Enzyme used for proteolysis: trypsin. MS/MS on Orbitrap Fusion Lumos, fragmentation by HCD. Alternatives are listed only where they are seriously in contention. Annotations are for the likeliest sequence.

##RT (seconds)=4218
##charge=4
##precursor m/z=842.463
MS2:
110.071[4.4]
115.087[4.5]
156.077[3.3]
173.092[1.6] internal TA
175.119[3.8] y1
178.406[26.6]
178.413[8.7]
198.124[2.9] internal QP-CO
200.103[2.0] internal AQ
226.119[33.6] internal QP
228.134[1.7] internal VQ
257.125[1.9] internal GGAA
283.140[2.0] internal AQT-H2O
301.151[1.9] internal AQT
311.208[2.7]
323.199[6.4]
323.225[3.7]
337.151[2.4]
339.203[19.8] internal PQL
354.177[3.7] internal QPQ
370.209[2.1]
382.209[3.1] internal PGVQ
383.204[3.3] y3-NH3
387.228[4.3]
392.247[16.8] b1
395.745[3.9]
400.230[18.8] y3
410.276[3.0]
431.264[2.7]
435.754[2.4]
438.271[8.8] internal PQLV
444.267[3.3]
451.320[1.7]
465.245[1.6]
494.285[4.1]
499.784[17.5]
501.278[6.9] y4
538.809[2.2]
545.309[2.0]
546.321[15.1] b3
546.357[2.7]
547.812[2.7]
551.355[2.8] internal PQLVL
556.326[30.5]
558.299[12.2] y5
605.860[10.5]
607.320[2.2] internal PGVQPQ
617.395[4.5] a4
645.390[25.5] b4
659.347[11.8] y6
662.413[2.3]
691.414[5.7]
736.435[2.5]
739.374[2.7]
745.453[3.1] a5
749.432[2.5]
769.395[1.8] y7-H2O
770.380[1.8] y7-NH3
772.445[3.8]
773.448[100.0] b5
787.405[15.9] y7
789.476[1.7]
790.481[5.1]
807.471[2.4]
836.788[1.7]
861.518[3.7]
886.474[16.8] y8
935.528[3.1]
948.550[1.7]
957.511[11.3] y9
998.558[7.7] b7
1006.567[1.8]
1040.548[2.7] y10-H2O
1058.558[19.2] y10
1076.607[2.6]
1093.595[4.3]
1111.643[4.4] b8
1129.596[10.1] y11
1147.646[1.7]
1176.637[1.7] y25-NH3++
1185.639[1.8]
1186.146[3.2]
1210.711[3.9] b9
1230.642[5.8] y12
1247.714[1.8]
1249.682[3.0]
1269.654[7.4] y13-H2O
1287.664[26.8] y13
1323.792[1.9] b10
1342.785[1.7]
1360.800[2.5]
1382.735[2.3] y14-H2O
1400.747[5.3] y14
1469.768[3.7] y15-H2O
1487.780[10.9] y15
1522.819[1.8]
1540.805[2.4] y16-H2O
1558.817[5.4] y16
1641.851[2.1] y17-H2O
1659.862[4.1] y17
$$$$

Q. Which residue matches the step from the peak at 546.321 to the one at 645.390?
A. They sit 99.069 apart, and that matches valine (V) (residue mass 99.068).

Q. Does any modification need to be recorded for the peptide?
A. Modified: yes (a TMTpro tag on the N-terminus).

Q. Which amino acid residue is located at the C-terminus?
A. Arginine, symbol R.

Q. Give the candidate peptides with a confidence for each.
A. {"[TMTpro]-SPGVQPQLVLGGAAQTASLGTATAVQTGTPQR": "99%"}

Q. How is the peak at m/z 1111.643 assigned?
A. What appears at m/z 1111.643 is b8, namely the first 8 residues (SPGVQPQL), charge 1+.

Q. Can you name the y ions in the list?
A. y1, y3, y4, y5, y6, y7, y8, y9, y10, y11, y12, y13, y14, y15, y16 and y17.

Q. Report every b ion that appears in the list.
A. b1, b3, b4, b5, b7, b8, b9 and b10.

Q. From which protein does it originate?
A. Transcription initiation factor TFIID subunit 4 (TAF4, O00268), residues 543 to 574.